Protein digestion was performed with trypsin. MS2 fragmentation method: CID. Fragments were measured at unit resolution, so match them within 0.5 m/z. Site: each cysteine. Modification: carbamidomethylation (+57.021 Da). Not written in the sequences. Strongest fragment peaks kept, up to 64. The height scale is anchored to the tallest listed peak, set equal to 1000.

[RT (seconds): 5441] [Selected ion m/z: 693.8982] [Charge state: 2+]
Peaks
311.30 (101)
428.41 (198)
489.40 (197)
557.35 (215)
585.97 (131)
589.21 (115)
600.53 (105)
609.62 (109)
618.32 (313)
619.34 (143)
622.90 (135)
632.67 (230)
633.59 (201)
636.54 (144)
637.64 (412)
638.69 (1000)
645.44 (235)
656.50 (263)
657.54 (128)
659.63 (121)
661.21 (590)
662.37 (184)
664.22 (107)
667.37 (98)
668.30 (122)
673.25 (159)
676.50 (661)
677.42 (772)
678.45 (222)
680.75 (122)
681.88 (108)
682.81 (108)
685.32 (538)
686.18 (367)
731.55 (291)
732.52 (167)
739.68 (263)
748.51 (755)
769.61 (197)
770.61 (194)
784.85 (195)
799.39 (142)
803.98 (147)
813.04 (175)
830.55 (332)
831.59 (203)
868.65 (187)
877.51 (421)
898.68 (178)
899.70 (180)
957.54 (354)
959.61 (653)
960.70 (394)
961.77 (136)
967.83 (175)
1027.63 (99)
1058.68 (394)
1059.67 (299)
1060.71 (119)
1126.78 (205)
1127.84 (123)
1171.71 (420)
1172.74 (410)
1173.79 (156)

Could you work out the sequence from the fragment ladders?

For the precursor at m/z 693.8982 in charge state 2+, the neutral mass is 1385.782 Da.

Here is the y series, read from the C-terminus and starting from water plus a proton (19.018):
y? 489.40: +470.38 = a gap, not read here
y? 618.32: +128.92 = E
y? 731.55: +113.23 = L/I
y? 830.55: +99.00 = V
y? 959.61: +129.06 = E
y? 1058.68: +99.07 = V
y? 1171.71: +113.03 = L/I
Remaining mass between the last y ion and MH+: 215.08 = a gap that fits K/Q + S, or N + T (order open)

b series, N-terminal end first, starting from the mass of a proton (1.007):
b? 428.41: +427.40 = a gap, not read here
b? 557.35: +128.94 = E
b? 656.50: +99.15 = V
b? 769.61: +113.11 = L/I
b? 898.68: +129.07 = E
b? 1027.63: +128.95 = E
b? 1126.78: +99.15 = V
From the last b ion to the whole peptide (MH+ - H2O): 242.00 = a gap that fits E + L/I, or K/Q + N (order open)

That gives [gap 215.08]LVEVLEEV[gap 242.00]; these steps do not settle the rest. Read L as L or I.

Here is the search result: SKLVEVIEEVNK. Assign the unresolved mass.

Gap 215.08 -> SK (215.127)
Gap 242.00 -> NK (242.138)
Total: 1385.777 Da calculated, 1385.782 Da from the precursor.

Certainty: high
Matched peaks: 311.30: b3-H2O+, 428.41: b4+, 489.40: y4+, 557.35: b5+, 618.32: y5+, 619.34: y5+ 13C, 656.50: b6+, 657.54: b6+ 13C, 685.32: precursor-H2O++, 731.55: y6+, 732.52: y6+ 13C, 769.61: b7+, 830.55: y7+, 831.59: y7+ 13C, 898.68: b8+, 959.61: y8+, 960.70: y8+ 13C, 1027.63: b9+, 1058.68: y9+, 1059.67: y9+ 13C, 1126.78: b10+, 1127.84: b10+ 13C, 1171.71: y10+